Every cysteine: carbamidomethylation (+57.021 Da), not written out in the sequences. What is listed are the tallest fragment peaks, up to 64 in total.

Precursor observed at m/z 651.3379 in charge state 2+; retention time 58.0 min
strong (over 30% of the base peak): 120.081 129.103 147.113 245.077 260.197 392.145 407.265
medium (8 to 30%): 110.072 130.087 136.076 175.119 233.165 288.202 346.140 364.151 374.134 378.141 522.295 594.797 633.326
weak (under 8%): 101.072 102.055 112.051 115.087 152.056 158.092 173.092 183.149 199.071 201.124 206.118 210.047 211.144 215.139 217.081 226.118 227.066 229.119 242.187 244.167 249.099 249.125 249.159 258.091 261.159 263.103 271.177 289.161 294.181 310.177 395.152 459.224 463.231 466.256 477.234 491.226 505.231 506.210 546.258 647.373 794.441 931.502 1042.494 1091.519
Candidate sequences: {"IPCHFTGTAGIK": "99%"}
Mods: only the fixed ones
Mass error: +1.1 ppm
Explained intensity: 37%
Cleavages seen: 7 of 11
Source protein: Fatty acid amide hydrolase 1 (faah-1, Q17449)
Precursor neutral mass: 1300.661 Da
Residues whose order the peaks leave open: T6-G10
Peak labels: [(147.113, "y1"), (120.081, "immonium F"), (260.197, "y2"), (129.103, "y1-H2O"), (130.087, "y1-NH3"), (594.797, "y11²⁺"), (110.072, "immonium H"), (242.187, "y2-H2O"), (466.256, "y9²⁺"), (794.441, "y8"), (931.502, "y9"), (647.373, "y7"), (183.149, "a2"), (395.152, "internal PCH"), (211.144, "b2")]

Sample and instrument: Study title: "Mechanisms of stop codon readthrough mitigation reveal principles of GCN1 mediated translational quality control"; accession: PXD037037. Species in the dataset: Caenorhabditis elegans and Homo sapiens. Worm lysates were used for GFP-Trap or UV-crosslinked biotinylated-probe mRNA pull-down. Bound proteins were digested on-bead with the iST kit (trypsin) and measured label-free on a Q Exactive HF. Digestion: trypsin. Fragmentation by HCD; spectra measured on Q Exactive HF.